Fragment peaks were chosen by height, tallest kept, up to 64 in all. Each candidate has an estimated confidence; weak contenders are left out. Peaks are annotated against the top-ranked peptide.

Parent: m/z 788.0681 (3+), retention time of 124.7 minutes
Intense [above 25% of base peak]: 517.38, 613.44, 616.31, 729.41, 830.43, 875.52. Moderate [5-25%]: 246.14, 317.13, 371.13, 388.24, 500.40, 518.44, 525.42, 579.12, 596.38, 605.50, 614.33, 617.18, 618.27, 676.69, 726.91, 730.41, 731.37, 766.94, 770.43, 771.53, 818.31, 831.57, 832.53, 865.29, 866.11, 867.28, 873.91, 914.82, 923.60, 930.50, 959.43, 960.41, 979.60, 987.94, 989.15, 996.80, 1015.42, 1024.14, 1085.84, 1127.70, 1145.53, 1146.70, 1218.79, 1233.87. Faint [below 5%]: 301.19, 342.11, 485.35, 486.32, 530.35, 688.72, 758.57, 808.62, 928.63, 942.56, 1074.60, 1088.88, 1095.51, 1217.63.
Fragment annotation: 246.14 = y2+ | 317.13 = y3+ | 388.24 = y4+ | 517.38 = y5+ | 616.31 = y6+ | 729.41 = y7+ | 830.43 = y8+ | 959.43 = y9+ | 1074.60 = y10+ | 1145.53 = y11+ | 875.52 = y17++ | 996.80 = y19++ | 485.35 = b4+ | 1217.63 = b11+ | 766.94 = b14++ | 873.91 = b16++ | 923.60 = b17++ | 942.56 = y9-NH3+ | 930.50 = y18-H2O++ | 518.44 = y5+ isotope | 617.18 = y6+ isotope | 730.41 = y7+ isotope | 831.57 = y8+ isotope | 960.41 = y9+ isotope | 1146.70 = y11+ isotope
ID: ALWNQPAGHLEADETLVEAAAR
Estimated confidence: very high
Modified residues: none
Precursor error: +4.7 ppm
Cleavages seen: 13 of 21
Neutral mass: 2361.182 Da

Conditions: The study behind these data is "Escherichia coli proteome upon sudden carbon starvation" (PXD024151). Sample source (organism): Escherichia coli. The study compares the proteome of Escherichia coli in exponential growth in LB with cells that were suddenly shifted to carbon-free M9 salts for 4 hours. Each condition has two biological replicates, analysed label-free. The sample was digested using trypsin. The peptide ions were fragmented by CID; the mass spectrometer was LTQ Orbitrap Elite. MS2 resolution: low (0.5 m/z tolerance).